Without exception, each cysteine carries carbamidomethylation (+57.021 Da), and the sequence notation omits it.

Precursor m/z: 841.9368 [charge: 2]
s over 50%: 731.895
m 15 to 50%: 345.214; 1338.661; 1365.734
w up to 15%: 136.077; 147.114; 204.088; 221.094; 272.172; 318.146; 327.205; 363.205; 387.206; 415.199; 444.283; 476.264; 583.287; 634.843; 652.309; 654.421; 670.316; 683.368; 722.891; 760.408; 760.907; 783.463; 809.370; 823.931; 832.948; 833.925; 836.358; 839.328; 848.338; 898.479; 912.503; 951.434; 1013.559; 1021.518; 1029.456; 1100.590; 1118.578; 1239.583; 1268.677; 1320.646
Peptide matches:
  YGPPPASTEEPLVPTK - 99%
PTMs: none | Formula: C77H119N17O25 | Monoisotopic mass: 1681.8563 Da | Precursor mass error: +1.6 ppm | Explained intensity: 91% | Bond coverage: 12 of 15 | Taxon: Homo sapiens | Precursor neutral mass: 1681.859 Da | Stretches of unproven order: P5-A6, P11-L12, P14-T15
Peak assignments: 136.077 imm(Y), 147.114 y1, 221.094 b2, 318.146 b3, 327.205 y3-18, 345.214 y3, 363.205 PPPA internal, 387.206 a4, 415.199 b4, 444.283 y4, 583.287 b6, 634.843 y12^2, 652.309 b7-18, 654.421 y6, 670.316 b7, 683.368 y13^2, 722.891 y14-18^2, 731.895 y14^2, 760.408 y15^2, 760.907 y15^2 iso1, 783.463 y7, 912.503 y8, 1013.559 y9, 1029.456 b10, 1100.590 y10, 1239.583 b12, 1268.677 y12, 1320.646 b13-18, 1338.661 b13, 1365.734 y13

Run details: Species: Homo sapiens. Ions fragmented via HCD.